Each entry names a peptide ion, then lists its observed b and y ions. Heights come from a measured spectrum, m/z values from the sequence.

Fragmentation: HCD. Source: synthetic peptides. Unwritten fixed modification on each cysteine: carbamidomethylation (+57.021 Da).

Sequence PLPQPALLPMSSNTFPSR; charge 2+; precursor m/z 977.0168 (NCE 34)
[175.12,10%] y1
[211.14,14%] b2
[308.20,2%] b3
[359.20,6%] y3
[436.26,6%] b4
[562.26,4%] y10²⁺
[604.35,2%] b6
[717.43,2%] b7
[759.39,2%] y14²⁺
[808.39,1%] y7
[895.43,4%] y8
[1026.47,3%] y9
[1123.52,100%] y10
[1236.60,27%] y11
[1349.69,13%] y12
[1420.73,7%] y13
[1517.78,67%] y14
[1645.84,3%] y15
[1742.89,4%] y16

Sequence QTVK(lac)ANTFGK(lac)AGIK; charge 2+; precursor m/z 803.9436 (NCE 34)
[147.11,42%] y1
[230.11,31%] b2
[260.20,16%] y2
[317.22,27%] y3
[329.18,31%] b3
[388.26,42%] y4
[588.37,11%] y5
[645.39,44%] y6
[792.46,30%] y7
[893.51,34%] y8
[1007.55,73%] y9
[1019.52,9%] b9
[1078.59,100%] y10
[1278.71,59%] y11
[1377.77,36%] y12

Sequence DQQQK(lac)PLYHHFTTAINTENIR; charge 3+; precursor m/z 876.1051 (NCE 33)
[175.12,35%] y1
[244.09,46%] b2
[288.20,8%] y2
[372.15,21%] b3
[402.25,8%] y3
[500.21,16%] b4
[632.34,9%] y5
[700.33,19%] b5
[708.87,17%] y12²⁺
[746.38,36%] y6
[777.39,26%] y13²⁺
[858.93,19%] y14²⁺
[915.47,16%] y15²⁺
[930.50,18%] y8
[963.99,100%] y16²⁺
[1031.55,22%] y9
[1064.05,42%] y17²⁺
[1132.60,68%] y10
[1192.11,9%] y19²⁺
[1279.66,58%] y11
[1416.72,54%] y12
[1553.78,16%] y13

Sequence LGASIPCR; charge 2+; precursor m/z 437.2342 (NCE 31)
[171.11,69%] b2
[175.12,28%] y1
[242.15,12%] b3
[273.15,1%] y4²⁺
[316.66,1%] y5²⁺
[329.18,20%] b4
[335.15,5%] y2
[352.18,1%] y6²⁺
[432.20,100%] y3
[545.29,25%] y4
[632.32,51%] y5
[703.36,35%] y6
[760.38,75%] y7

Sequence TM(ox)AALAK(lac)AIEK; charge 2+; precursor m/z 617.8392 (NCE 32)
[147.11,28%] y1
[249.09,86%] b2
[320.13,61%] b3
[366.22,1%] y6²⁺
[389.24,19%] y3
[391.16,28%] b4
[422.76,4%] y7²⁺
[423.72,3%] b8²⁺
[460.28,23%] y4
[504.25,12%] b5
[567.32,32%] y10²⁺
[575.29,2%] b6
[660.39,33%] y5
[731.43,66%] y6
[775.40,3%] b7
[844.51,27%] y7
[846.44,3%] b8
[915.55,40%] y8
[986.59,100%] y9
[1133.62,3%] y10

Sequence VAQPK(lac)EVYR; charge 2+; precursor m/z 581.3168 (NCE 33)
[171.11,12%] b2
[175.12,11%] y1
[299.17,5%] b3
[338.18,6%] y2
[383.71,2%] y5²⁺
[432.23,26%] y6²⁺
[437.25,7%] y3
[566.29,10%] y4
[766.41,9%] y5
[863.46,100%] y6
[991.52,9%] y7
[1062.56,4%] y8

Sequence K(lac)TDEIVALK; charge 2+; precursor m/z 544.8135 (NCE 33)
[147.11,70%] y1
[260.20,42%] y2
[302.17,31%] b2
[330.17,8%] b5²⁺
[331.23,61%] y3
[417.20,13%] b3
[430.30,33%] y4
[543.39,12%] y5
[546.24,21%] b4
[659.32,15%] b5
[672.43,20%] y6
[758.39,7%] b6
[787.46,100%] y7
[829.43,6%] b7
[888.50,88%] y8

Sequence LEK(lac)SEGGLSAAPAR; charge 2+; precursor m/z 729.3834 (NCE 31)
[175.12,100%] y1
[243.13,12%] b2
[246.16,16%] y2
[343.20,29%] y7²⁺
[343.21,29%] y3
[400.22,2%] y9²⁺
[414.25,25%] y4
[443.25,15%] b3
[464.75,4%] y10²⁺
[485.28,8%] y5
[530.28,9%] b4
[572.32,23%] y6
[606.81,3%] b12²⁺
[642.33,14%] b13²⁺
[685.40,63%] y7
[799.44,70%] y9
[886.45,4%] b8
[928.48,47%] y10
[1015.52,45%] y11
[1212.61,3%] b12
[1215.63,20%] y12

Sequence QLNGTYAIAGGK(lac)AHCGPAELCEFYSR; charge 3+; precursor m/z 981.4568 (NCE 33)
[175.12,87%] y1
[242.15,72%] b2
[262.15,34%] y2
[351.17,11%] y5²⁺
[356.19,25%] b3
[413.21,15%] b4
[425.21,21%] y3
[514.26,11%] b5
[572.28,57%] y4
[701.33,27%] y5
[1005.94,27%] y17²⁺
[1046.53,11%] b11
[1328.59,100%] y11
[1351.11,50%] y24²⁺

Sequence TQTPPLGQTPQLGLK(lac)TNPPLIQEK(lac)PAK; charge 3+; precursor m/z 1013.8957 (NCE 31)
[147.11,49%] y1
[218.15,7%] y2
[230.11,40%] b2
[315.20,42%] y3
[428.21,9%] b4
[525.27,5%] b5
[596.85,100%] y10²⁺
[638.35,4%] b6
[644.36,21%] y5
[653.87,3%] y11²⁺
[695.37,23%] b7
[772.42,15%] y6
[804.45,5%] y13²⁺
[823.43,16%] b8
[867.48,4%] b16²⁺
[889.51,2%] y15²⁺
[924.48,24%] b9
[998.59,1%] y8
[1021.53,2%] b10
[1021.55,2%] b19²⁺
[1095.64,10%] y9
[1192.69,63%] y10
[1258.21,3%] y22²⁺
[1262.67,5%] b12
[1306.74,16%] y11
[1319.70,9%] b13
[1355.26,10%] y24²⁺
[1407.78,15%] y12
[1432.78,21%] b14
[1607.90,6%] y13
[1632.90,2%] b15